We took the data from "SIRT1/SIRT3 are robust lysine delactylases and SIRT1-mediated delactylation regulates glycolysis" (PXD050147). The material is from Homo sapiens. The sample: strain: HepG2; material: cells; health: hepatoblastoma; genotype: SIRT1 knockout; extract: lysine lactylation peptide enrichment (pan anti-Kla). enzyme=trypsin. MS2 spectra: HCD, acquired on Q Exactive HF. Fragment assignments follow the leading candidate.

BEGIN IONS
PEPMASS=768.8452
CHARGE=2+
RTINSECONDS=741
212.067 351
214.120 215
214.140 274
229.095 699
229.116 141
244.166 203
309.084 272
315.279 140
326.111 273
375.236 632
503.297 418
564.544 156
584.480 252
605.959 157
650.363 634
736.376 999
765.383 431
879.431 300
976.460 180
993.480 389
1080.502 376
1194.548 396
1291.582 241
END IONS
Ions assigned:
212.067  b2-NH3
229.095  b2
326.111  b3-NH3
375.236  y2
503.297  y3
650.363  y4
765.383  y5
879.431  y6
976.460  y7-NH3
993.480  y7
1080.502  y8
1194.548  y9
1291.582  y10-NH3
Top hit: NNNNSNNDFQK[Lactyl]R, probability 90%
Modifications: lactylation on K11
Calculated monoisotopic mass: 1535.6713 Da
Precursor mass error: +3.0 ppm
Cleavages seen: 9 of 11
Protein match: Thyroid hormone receptor-associated protein 3 (THRAP3, Q9Y2W1)
Residues: 852-863
Cleavage: one end was not made by the enzyme